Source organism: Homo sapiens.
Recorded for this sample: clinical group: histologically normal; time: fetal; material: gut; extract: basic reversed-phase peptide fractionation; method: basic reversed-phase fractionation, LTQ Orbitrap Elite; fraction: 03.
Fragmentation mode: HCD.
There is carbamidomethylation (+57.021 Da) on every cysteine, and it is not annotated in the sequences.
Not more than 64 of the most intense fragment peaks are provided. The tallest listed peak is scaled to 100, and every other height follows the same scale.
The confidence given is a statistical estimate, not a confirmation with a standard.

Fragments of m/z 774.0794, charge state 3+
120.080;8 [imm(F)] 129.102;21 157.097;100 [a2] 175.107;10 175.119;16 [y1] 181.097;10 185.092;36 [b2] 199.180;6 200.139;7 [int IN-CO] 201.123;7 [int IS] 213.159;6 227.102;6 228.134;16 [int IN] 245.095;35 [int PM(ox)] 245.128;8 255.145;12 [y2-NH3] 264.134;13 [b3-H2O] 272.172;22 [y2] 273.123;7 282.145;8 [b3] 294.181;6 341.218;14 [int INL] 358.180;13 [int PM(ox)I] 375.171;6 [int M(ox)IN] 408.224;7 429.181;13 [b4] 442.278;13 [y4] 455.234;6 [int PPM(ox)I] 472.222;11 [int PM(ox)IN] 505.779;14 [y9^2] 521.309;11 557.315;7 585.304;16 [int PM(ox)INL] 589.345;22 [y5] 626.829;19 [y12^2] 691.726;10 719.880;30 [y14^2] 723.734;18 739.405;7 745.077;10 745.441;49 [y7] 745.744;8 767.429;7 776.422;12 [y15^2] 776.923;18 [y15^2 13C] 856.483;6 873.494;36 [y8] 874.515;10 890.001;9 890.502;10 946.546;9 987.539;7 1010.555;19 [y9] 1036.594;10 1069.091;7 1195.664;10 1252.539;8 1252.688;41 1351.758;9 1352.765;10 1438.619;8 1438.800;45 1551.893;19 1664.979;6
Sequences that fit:
- SPPM(ox)INLISVGGQHQGVFGLPR, high, 99%
Mods: oxidation on M4
Theoretical neutral mass: 2319.2158 Da
Precursor mass error: +0.3 ppm
Taxon: Homo sapiens
Measured neutral mass: 2319.216 Da